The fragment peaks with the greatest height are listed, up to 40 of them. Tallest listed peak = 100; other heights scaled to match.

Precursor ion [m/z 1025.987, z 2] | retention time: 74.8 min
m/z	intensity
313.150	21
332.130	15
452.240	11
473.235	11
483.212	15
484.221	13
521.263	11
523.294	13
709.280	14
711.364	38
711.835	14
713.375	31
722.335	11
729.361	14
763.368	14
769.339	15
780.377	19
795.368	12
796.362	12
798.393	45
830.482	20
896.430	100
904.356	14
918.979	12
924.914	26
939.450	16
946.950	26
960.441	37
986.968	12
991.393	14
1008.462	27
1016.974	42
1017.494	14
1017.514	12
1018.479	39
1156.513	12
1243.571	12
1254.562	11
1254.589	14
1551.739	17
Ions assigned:
mz,ion
763.368,y6
1156.513,y9 +TEY
896.430,y16^2
946.950,y17^2 +T
711.364,b8
798.393,b9 +S
924.914,b17^2
960.441,b18^2 +A
483.212,b6-18
780.377,b9-18
1016.974,precursor-18^2
1017.494,precursor-17^2
Assignment: ASTPGSPLSPTEYEHFFAL (90%)
Monoisotopic mass: 2049.9684 Da
Bonds covered: 8 of 18
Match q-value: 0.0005
Neutral mass: 2049.959 Da
Peptide ends: one end was not made by the enzyme
Residues whose order the peaks leave open: A1-S2, P4-L8, T11-Y13, E14-F17

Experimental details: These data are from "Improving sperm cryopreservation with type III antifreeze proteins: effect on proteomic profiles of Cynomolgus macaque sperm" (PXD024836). Recorded for this sample: organism: Macaca fascicularis; material: sperm. For digestion, trypsin was used. Recorded on timsTOF Pro.